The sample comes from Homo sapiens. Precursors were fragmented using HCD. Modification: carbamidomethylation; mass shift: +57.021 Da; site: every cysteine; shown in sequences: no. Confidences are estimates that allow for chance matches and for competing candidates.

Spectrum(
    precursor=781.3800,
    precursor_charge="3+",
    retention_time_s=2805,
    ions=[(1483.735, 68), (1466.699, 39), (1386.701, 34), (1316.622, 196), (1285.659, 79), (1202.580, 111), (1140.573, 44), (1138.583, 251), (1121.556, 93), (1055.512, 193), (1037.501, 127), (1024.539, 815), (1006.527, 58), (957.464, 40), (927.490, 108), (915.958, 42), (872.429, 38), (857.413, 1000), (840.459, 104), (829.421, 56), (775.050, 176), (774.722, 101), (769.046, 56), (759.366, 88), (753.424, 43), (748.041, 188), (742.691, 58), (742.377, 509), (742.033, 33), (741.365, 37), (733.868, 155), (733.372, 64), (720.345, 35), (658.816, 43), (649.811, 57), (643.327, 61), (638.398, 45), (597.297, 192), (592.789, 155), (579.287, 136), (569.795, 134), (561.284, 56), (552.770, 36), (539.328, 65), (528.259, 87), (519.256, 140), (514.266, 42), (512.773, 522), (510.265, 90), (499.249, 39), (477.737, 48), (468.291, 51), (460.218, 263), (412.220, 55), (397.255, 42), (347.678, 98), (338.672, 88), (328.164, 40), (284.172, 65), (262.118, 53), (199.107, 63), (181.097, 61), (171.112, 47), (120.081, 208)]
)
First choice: [+43.0058]-GPGSAVSPYPTFNPSSDVAALHK
Estimated confidence: near certain
Elemental formula: C104H156N28O34 | Calculated monoisotopic mass: 2341.1339 Da | Precursor error: -6.7 ppm | Intensity explained: 55% | Species: Homo sapiens | Neutral mass: 2341.118 Da | Order taken from the database: P2-V6, P8-Y9, H22-K23
Matched peaks:
- imm. F, 120.081
- internal-AV, 171.112
- internal-PT-H2O, 181.097
- internal-PT, 199.107
- internal-FN, 262.118
- y(2), 284.172
- y(3), 397.255
- y(8)-NH3++, 412.220
- internal-PTFN, 460.218
- y(4), 468.291
- internal-PGSAVS, 499.249
- y(10)++, 512.773
- y(5), 539.328
- y(11)-NH3++, 561.284
- y(11)++, 569.795
- y(6), 638.398
- y(12)++, 643.327
- y(14)-H2O++, 733.372
- y(14)-NH3++, 733.868
- y(14)++, 742.377
- y(22)+++, 748.041
- y(7), 753.424
- y(8), 840.459
- y(16)++, 872.429
- y(17)++, 915.958
- y(9), 927.490
- y(10)-H2O, 1006.527
- y(10), 1024.539
- y(22)++, 1121.556
- y(11), 1138.583
- y(12), 1285.659
- y(13), 1386.701
- y(14), 1483.735